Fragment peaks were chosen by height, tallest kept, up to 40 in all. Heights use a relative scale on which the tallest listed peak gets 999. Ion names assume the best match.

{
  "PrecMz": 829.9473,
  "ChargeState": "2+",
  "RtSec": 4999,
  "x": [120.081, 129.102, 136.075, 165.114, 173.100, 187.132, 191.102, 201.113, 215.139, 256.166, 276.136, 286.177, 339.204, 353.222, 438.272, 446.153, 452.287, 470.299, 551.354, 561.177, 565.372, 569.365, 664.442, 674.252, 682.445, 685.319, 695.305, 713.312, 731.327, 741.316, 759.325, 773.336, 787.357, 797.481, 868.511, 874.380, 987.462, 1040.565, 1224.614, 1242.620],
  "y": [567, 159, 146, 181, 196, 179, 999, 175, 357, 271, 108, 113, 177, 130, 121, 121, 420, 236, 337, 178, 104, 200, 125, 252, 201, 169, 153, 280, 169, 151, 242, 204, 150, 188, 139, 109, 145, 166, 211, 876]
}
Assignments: 129.102 a2; 191.102 y2; 215.139 LT internal; 256.166 b3; 286.177 y3-H2O; 452.287 b5-H2O; 470.299 b5; 551.354 b6-H2O; 569.365 b6; 664.442 b7-H2O; 682.445 b7; 797.481 b8; 868.511 b9; 1040.565 b11; 1224.614 b13-H2O; 1242.620 b13
Assignment: VGVLTVLDAGDSDILTA
Assignment confidence: very high, 99%
Other candidates: nothing close
PTMs: none | Molecular formula: C72H123N17O27 | Share of listed intensity explained: 53% | Precursor neutral mass: 1657.880 Da | Specificity: one end was not made by the enzyme | Order taken from the database: V1-V3, L4-T5, G10-D11, S12-D13, T16-A17

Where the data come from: The peptides result from digestion with trypsin.